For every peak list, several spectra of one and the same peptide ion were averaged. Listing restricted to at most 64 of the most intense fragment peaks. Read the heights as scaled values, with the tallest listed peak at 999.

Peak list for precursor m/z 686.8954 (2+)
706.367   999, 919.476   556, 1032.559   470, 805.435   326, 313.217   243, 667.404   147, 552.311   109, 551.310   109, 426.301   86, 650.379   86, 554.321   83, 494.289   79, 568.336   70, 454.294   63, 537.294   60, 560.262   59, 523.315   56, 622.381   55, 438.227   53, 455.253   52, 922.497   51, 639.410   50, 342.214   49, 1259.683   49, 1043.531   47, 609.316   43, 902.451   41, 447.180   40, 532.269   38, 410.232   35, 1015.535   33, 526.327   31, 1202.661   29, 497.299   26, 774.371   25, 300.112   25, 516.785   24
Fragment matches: y4 at 494.289; y5 +D at 609.316; y6 +P at 706.367; y7 +V at 805.435; y8 +N at 919.476; y9 +L at 1032.559; y9++ at 516.785; y11 +GI at 1202.661; y12 +G at 1259.683; b5 at 454.294; b6 +N at 568.336; b7 +V at 667.404; y8-NH3 at 902.451; y9-NH3 at 1015.535; b6-NH3 at 551.310; b7-NH3 at 650.379; a5 at 426.301; a7 at 639.410; int(PDS) at 300.112; int(PDSF) at 447.180; int(PDSFL) at 560.262
Proposed sequence: LGGILNVPDSFLK (99%)
Modified residues: none; Elemental formula: C64H105N15O18; Bond coverage: 8 of 12; Residues whose order the peaks leave open: G3-I4, S10-K13

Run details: Taxon: Zea mays. Tandem mass spectra were obtained by CID.